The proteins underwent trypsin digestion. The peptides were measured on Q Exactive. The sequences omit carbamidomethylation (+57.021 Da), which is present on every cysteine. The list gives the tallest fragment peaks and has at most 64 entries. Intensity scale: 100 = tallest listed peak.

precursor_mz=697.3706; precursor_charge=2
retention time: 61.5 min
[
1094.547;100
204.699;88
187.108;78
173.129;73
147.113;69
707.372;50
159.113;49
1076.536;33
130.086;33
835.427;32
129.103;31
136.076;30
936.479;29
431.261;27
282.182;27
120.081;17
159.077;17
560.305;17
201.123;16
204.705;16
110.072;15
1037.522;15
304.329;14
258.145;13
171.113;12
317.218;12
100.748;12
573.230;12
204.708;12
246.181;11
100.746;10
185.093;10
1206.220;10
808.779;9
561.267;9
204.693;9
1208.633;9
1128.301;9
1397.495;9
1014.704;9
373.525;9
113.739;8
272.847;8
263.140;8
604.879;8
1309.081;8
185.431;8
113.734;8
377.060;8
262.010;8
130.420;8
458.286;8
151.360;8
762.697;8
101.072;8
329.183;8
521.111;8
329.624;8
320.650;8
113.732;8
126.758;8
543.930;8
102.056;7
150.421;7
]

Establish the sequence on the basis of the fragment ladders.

Since the precursor at m/z 697.3706 has charge 2+, its neutral mass is 1392.727 Da.

y series (read from the C-terminus; start 19.018, water plus a proton):
y1 147.113: +128.095 = K
y2 246.181: +99.068 = V
y3 317.218: +71.037 = A
y4 431.261: +114.043 = N
y5 560.305: +129.044 = E
y6 707.372: +147.067 = F
y7 835.427: +128.055 = Q
y8 936.479: +101.052 = T
y9 1037.522: +101.043 = T
y10 1094.547: +57.025 = G
The last y ion falls 299.19 short of MH+, which corresponds to a gap (residues unknown)

Putting the steps together: (299.19 Da)GTTQFENAVK. This is not a full sequence.

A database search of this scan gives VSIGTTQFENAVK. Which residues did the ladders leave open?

Gap 299.19 -> VSI (299.185)
Its calculated mass is 1392.725 Da, and the precursor gives 1392.727.

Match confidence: confident, 99%
Labelled peaks: y10+ at 1094.547, b2+ at 187.108, internal SI-CO at 173.129, y1+ at 147.113, y6+ at 707.372, a2+ at 159.113, y10-H2O+ at 1076.536, y1-NH3+ at 130.086, y7+ at 835.427, y1-H2O+ at 129.103, y8+ at 936.479, y4+ at 431.261, b3-H2O+ at 282.182, Imm-F at 120.081, internal GT at 159.077, y5+ at 560.305, internal SI at 201.123, y9+ at 1037.522, internal SIG at 258.145, internal IG at 171.113, y3+ at 317.218, y2+ at 246.181, Imm-Q at 101.072, Imm-E at 102.056